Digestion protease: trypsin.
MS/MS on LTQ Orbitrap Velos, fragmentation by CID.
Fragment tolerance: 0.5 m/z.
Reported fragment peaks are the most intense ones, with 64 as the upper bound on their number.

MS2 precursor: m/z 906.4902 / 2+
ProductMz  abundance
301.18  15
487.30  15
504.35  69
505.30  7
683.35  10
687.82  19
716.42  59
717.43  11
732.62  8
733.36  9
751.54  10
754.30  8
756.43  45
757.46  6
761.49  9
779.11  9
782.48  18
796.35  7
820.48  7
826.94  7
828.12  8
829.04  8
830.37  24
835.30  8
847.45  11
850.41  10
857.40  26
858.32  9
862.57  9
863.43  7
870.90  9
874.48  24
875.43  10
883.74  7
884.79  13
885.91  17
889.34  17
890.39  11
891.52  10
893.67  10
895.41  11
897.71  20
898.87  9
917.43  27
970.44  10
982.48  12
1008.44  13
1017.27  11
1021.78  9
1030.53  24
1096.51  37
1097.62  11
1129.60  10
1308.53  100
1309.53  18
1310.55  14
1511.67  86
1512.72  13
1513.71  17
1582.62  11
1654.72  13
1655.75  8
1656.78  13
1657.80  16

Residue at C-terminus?
K = lysine.

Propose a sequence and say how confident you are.
(tmt)-APGC(nem)VLSNPDQK(tmt)
How sure: 0.99

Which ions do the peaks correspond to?
301.18 is b1+, 487.30 is y2-NH3+, 504.35 is y2+, 505.30 is y2+ 13C, 683.35 is b4+, 716.42 is y4+, 717.43 is y4+ 13C, 754.30 is a5+, 756.43 is y11++, 782.48 is b5+, 830.37 is y5+, 895.41 is b6+, 897.71 is prec-H2O++, 917.43 is y6+, 982.48 is b7+, 1030.53 is y7+, 1096.51 is b8+, 1097.62 is b8+ 13C, 1129.60 is y8+, 1308.53 is b10+, 1309.53 is b10+ 13C, 1511.67 is y11+, 1512.72 is y11+ 13C

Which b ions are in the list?
b1, b4, b5, b6, b7, b8 and b10.

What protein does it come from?
Nuclear factor 1 C-type (Nfic, P70255), residues 101 to 112.

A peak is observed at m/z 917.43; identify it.
m/z 917.43 = y6+; the last 6 residues (SNPDQK), charge 1+.

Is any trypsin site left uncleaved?
None.